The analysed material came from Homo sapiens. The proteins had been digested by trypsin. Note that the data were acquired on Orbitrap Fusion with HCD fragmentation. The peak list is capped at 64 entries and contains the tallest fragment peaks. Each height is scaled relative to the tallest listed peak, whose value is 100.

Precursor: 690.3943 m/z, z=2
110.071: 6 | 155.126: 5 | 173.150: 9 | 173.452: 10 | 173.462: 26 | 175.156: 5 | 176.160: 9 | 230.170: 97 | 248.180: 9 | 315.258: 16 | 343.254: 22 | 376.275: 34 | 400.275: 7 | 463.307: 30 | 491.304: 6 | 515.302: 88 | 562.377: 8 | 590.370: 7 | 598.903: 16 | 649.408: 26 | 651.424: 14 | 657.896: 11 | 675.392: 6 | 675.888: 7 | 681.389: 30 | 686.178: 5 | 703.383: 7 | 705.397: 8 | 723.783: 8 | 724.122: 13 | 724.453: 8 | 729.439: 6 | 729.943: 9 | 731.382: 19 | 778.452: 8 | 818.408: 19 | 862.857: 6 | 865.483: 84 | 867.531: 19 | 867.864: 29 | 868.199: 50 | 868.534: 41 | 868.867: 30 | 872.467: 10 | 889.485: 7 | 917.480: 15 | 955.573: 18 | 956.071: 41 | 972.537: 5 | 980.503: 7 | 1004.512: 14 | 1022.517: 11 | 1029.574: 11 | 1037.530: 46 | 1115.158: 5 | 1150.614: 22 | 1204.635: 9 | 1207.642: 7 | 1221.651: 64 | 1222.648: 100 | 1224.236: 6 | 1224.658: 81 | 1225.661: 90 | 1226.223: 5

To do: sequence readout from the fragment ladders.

Precursor at m/z 690.3943 and 2+, hence neutral mass 1378.774 Da.

y series from the C-terminal end, starting value H2O + H+ (19.018):
y1 376.275: +357.257 = K(+229.16)
y2 463.307: +87.032 = S
y3 562.377: +99.070 = V
y4 649.408: +87.031 = S
y5 778.452: +129.044 = E
y6 865.483: +87.031 = S
y7 980.503: +115.020 = D
y8 1037.530: +57.027 = G
Last y ion to whole peptide (MH+): 342.25 = L/I with the terminal +229.16

b series, reading in from the N-terminus, initial value a proton (1.007):
b1 343.254: +342.247 = L/I with the terminal +229.16
b2 400.275: +57.021 = G
b3 515.302: +115.027 = D
b5 731.382: +216.080 = a gap, perhaps D + T, or E + S
b6 818.408: +87.026 = S
b7 917.480: +99.072 = V
b8 1004.512: +87.032 = S
Last b ion to MH+ minus water: 357.26 = K(+229.16)

Matched peptide: [TMT6plex]-LGDSESVSK[TMT6plex]. Calculated mass: 1378.771 Da. The steps do not tell L from I, so the letters chosen there are not shown by the ladders.

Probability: 0.99
Identified fragments: tag ion at 230.170 | a1 at 315.258 | b1 at 343.254 | y1 at 376.275 | b2 at 400.275 | y2 at 463.307 | b3 at 515.302 | y3 at 562.377 | y4 at 649.408 | parent-H2O++ at 681.389 | a5 at 703.383 | b5 at 731.382 | y5 at 778.452 | b6 at 818.408 | y6 at 865.483 | a7 at 889.485 | b7 at 917.480 | y7 at 980.503 | b8 at 1004.512 | y8 at 1037.530